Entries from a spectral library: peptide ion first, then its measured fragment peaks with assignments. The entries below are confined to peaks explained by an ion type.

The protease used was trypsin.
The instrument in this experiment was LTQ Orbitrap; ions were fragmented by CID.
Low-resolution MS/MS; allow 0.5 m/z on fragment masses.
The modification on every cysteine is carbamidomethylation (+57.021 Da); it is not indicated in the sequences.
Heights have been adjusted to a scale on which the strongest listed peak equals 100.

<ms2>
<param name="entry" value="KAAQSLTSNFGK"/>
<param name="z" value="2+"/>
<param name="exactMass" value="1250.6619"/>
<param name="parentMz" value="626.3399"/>
<peakList>
  <ion Mz="1124.7" y="34" label="y11 isotope"/>
  <ion Mz="1123.6" y="74" label="y11"/>
  <ion Mz="1105.6" y="21" label="b11"/>
  <ion Mz="1053.6" y="22" label="y10 isotope"/>
  <ion Mz="1052.6" y="55" label="y10"/>
  <ion Mz="1049.5" y="9" label="b10 isotope"/>
  <ion Mz="1048.5" y="18" label="b10"/>
  <ion Mz="1035.6" y="6" label="y10-NH3"/>
  <ion Mz="1031.6" y="6" label="b10-NH3"/>
  <ion Mz="982.6" y="9" label="y9 isotope"/>
  <ion Mz="981.6" y="19" label="y9"/>
  <ion Mz="963.7" y="7" label="y9-H2O"/>
  <ion Mz="902.6" y="6" label="b9 isotope"/>
  <ion Mz="901.5" y="14" label="b9"/>
  <ion Mz="854.5" y="26" label="y8 isotope"/>
  <ion Mz="853.5" y="62" label="y8"/>
  <ion Mz="787.4" y="5" label="b8"/>
  <ion Mz="767.6" y="6" label="y7 isotope"/>
  <ion Mz="766.5" y="31" label="y7"/>
  <ion Mz="700.4" y="10" label="b7"/>
  <ion Mz="654.4" y="11" label="y6 isotope"/>
  <ion Mz="653.3" y="48" label="y6"/>
  <ion Mz="617.8" y="100" label="precursor-H2O(2+)"/>
  <ion Mz="599.4" y="18" label="b6"/>
  <ion Mz="582.4" y="7" label="b6-NH3"/>
  <ion Mz="553.4" y="8" label="y5 isotope"/>
  <ion Mz="552.4" y="29" label="y5"/>
  <ion Mz="465.3" y="5" label="y4"/>
  <ion Mz="382.3" y="12" label="b4-NH3"/>
  <ion Mz="351.3" y="14" label="y3"/>
  <ion Mz="204.1" y="8" label="y2"/>
</peakList>
</ms2>
Posterior probability: 99%

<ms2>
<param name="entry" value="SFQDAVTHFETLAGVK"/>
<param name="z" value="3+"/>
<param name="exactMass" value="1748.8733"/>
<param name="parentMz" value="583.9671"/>
<peakList>
  <ion Mz="802.9" y="3" label="b15(2+)"/>
  <ion Mz="758.6" y="100" label="y14(2+)"/>
  <ion Mz="694.7" y="40" label="y13(2+)"/>
  <ion Mz="648.3" y="2" label="b6"/>
  <ion Mz="637.2" y="9" label="y12(2+)"/>
  <ion Mz="601.4" y="6" label="y11(2+)"/>
  <ion Mz="555.4" y="3" label="y15(3+)"/>
  <ion Mz="551.9" y="8" label="y10(2+)"/>
  <ion Mz="506.1" y="11" label="y14(3+)"/>
  <ion Mz="501.5" y="5" label="y9(2+)"/>
  <ion Mz="500.2" y="14" label="y14-H2O(3+)"/>
  <ion Mz="235.0" y="6" label="b2"/>
  <ion Mz="207.0" y="12" label="a2"/>
</peakList>
</ms2>
Posterior probability: 99%